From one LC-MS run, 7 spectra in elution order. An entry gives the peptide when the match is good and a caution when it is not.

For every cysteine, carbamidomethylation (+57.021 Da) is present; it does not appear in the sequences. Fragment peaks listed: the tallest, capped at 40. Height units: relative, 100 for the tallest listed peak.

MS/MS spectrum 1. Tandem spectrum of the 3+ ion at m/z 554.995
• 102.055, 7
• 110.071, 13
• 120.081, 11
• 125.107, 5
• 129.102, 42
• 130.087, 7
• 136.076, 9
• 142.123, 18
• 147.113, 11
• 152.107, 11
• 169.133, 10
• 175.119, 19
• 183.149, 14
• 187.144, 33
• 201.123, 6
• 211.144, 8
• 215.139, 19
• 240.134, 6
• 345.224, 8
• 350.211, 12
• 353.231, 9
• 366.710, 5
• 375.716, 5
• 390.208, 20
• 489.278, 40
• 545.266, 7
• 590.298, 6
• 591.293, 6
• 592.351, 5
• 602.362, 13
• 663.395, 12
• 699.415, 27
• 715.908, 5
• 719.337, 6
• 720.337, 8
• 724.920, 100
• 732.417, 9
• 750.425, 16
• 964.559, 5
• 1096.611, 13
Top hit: LTPVRPAAASPIVSGAR - good, 90%
Modified residues: none | Formula: C73H127N23O21 | Bond coverage: 7 of 16
Annotated peaks:
m/z 724.92: y15++
m/z 489.28: y5
m/z 187.14: a2
m/z 699.42: y7
m/z 390.21: y4
m/z 215.14: b2
m/z 175.12: y1
m/z 183.15: PI-CO internal
m/z 1096.61: y12
m/z 602.36: y6
m/z 350.21: y7++
m/z 353.23: PVR internal
m/z 211.14: PI internal
m/z 240.13: PAA internal
m/z 715.91: y15-H2O++
m/z 964.56: b10

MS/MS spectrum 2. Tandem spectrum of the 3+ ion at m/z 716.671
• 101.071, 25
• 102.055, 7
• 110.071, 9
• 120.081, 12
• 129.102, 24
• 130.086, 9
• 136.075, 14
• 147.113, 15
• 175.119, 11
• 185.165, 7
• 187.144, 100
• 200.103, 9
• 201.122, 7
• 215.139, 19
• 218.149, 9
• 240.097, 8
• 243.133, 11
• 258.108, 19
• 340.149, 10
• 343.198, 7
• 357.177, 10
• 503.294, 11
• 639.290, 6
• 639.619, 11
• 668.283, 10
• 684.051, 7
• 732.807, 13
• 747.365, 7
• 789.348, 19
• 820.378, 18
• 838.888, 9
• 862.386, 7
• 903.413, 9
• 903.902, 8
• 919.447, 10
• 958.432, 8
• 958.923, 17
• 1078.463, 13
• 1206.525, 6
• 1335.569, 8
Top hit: TIQEVLEEQSEDEDREAK - firm, 99%
Modified residues: none | Formula: C87H142N24O39 | Bond coverage: 13 of 17
Annotated peaks:
m/z 187.14: a2
m/z 101.07: imm Q
m/z 129.10: y1-H2O
m/z 258.11: QE internal
m/z 215.14: b2
m/z 789.35: y13++
m/z 958.92: y16-NH3++
m/z 147.11: y1
m/z 1078.46: y9
m/z 732.81: y12++
m/z 243.13: LE internal
m/z 503.29: y4
m/z 357.18: QEV internal
m/z 668.28: y11++
m/z 838.89: y14++
m/z 218.15: y2
m/z 130.09: y1-NH3
m/z 903.41: y15++
m/z 1335.57: y11
m/z 958.43: y16-H2O++
m/z 240.10: QE-H2O internal
m/z 862.39: y7
m/z 747.37: y6
m/z 201.12: y2-NH3
m/z 343.20: b3
m/z 102.06: imm E
m/z 1206.53: y10

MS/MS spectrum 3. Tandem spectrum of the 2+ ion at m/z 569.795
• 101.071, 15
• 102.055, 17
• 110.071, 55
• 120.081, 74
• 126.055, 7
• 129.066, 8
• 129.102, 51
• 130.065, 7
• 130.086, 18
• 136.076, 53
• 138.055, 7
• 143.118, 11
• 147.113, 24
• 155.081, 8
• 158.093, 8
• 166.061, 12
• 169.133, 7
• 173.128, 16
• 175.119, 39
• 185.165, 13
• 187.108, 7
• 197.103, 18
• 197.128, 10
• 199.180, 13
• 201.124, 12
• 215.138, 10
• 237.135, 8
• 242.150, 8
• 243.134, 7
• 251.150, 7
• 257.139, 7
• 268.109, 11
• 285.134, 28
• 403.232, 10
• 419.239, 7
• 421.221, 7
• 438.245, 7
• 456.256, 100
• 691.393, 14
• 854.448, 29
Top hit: FHYAFALNR - good, 90%
Modified residues: none | Formula: C55H75N15O12 | Bond coverage: 3 of 8
Annotated peaks:
m/z 456.26: y4-NH3
m/z 120.08: imm F
m/z 110.07: imm H
m/z 136.08: imm Y
m/z 175.12: y1
m/z 854.45: y7
m/z 285.13: b2
m/z 691.39: y6
m/z 403.23: AFAL internal
m/z 158.09: y1-NH3
m/z 257.14: a2

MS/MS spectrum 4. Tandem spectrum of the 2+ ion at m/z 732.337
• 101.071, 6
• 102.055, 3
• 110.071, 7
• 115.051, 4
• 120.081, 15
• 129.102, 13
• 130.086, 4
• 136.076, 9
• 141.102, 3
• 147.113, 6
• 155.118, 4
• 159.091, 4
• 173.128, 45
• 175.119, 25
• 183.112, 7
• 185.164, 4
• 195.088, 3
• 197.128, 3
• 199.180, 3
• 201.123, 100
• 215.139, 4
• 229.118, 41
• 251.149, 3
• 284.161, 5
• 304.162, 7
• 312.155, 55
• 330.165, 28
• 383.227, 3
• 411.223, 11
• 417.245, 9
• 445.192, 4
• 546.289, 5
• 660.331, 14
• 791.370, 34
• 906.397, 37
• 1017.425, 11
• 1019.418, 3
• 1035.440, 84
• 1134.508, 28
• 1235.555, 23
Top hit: DITVEDMNELER - firm, 99%
Modified residues: none | Formula: C59H98N16O25S | Bond coverage: 10 of 11
Annotated peaks:
m/z 201.12: a2
m/z 1035.44: y8
m/z 312.16: b3-H2O
m/z 229.12: b2
m/z 906.40: y7
m/z 791.37: y6
m/z 330.17: b3
m/z 1134.51: y9
m/z 175.12: y1
m/z 1235.56: y10
m/z 660.33: y5
m/z 1017.43: y8-H2O
m/z 411.22: b4-H2O
m/z 417.25: y3
m/z 304.16: y2
m/z 546.29: y4
m/z 215.14: IT internal
m/z 445.19: y7-NH3++
m/z 102.06: imm E
m/z 197.13: IT-H2O internal

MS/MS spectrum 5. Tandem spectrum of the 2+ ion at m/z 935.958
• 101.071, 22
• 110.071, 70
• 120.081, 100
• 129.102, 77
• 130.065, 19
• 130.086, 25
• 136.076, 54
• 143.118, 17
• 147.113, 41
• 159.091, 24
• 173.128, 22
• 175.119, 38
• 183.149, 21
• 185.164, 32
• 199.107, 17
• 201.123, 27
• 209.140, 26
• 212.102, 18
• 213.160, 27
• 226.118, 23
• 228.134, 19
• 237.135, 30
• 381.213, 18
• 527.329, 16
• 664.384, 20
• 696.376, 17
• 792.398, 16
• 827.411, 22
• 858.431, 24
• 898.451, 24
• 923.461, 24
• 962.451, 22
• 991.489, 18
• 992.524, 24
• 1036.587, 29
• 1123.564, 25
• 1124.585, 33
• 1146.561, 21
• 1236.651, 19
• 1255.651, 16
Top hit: VLFATETFAM[+15.9949]GVNMPAR - speculative, 35%; else VLFATETFAMGVNM[+15.9949]PAR - speculative, 25%
Annotated peaks (first sequence):
m/z 120.08: imm F
m/z 175.12: y1
m/z 185.16: a2
m/z 213.16: b2
m/z 898.45: y9-CH4SO
m/z 962.45: y9

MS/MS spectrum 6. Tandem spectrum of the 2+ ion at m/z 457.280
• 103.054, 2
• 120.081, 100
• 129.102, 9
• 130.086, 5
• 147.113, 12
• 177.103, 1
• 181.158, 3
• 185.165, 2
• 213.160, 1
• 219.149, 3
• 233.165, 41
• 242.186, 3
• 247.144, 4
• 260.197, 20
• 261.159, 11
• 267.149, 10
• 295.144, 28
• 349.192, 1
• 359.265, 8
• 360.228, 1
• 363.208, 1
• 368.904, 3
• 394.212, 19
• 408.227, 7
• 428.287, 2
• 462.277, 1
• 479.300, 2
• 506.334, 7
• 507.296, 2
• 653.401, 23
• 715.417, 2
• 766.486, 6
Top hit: FLFFVLK - firm, 99%
Modified residues: none | Formula: C50H72N8O8 | Bond coverage: 6 of 6
Annotated peaks:
m/z 120.08: imm F
m/z 233.17: a2
m/z 295.14: FF internal
m/z 653.40: y5
m/z 260.20: y2
m/z 394.21: FFV internal
m/z 147.11: y1
m/z 261.16: b2
m/z 267.15: FF-CO internal
m/z 129.10: y1-H2O
m/z 359.27: y3
m/z 506.33: y4
m/z 408.23: b3
m/z 766.49: y6
m/z 130.09: y1-NH3
m/z 247.14: FV internal
m/z 242.19: y2-H2O
m/z 219.15: FV-CO internal
m/z 507.30: LFFV internal
m/z 185.17: VL-CO internal
m/z 360.23: FVL internal
m/z 213.16: VL internal

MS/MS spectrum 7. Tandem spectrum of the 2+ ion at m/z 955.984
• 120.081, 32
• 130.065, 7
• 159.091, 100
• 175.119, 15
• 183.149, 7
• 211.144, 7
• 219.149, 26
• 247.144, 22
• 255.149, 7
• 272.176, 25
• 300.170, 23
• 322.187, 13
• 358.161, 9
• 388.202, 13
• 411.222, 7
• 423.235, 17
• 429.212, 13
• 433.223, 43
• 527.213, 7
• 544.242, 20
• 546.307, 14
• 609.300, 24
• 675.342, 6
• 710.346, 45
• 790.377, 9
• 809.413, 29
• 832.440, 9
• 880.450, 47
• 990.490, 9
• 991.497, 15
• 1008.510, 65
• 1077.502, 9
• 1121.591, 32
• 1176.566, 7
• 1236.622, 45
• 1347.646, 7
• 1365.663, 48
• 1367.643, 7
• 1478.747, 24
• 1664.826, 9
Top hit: FVWLEDIQAVTGETFR - firm, 99%
Modified residues: none | Formula: C89H131N21O26 | Bond coverage: 13 of 15
Annotated peaks:
m/z 159.09: imm W
m/z 1008.51: y9
m/z 1365.66: y12
m/z 880.45: y8
m/z 710.35: y6
m/z 1236.62: y11
m/z 433.22: b3
m/z 1121.59: y10
m/z 120.08: imm F
m/z 809.41: y7
m/z 219.15: a2
m/z 272.18: WL-CO internal
m/z 609.30: y5
m/z 1478.75: y13
m/z 300.17: WL internal
m/z 247.14: b2
m/z 544.24: WLED internal
m/z 423.24: y3
m/z 175.12: y1
m/z 546.31: b4
m/z 322.19: y2
m/z 429.21: WLE internal
m/z 1664.83: y14
m/z 990.49: y9-H2O
m/z 790.38: b6
m/z 358.16: LED internal
m/z 1347.65: y12-H2O
m/z 675.34: b5

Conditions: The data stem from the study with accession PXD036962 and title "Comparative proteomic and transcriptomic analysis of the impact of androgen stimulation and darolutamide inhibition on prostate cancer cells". Species of origin: Homo sapiens. The sample was digested using trypsin. Data were collected with HCD fragmentation on Q Exactive Plus.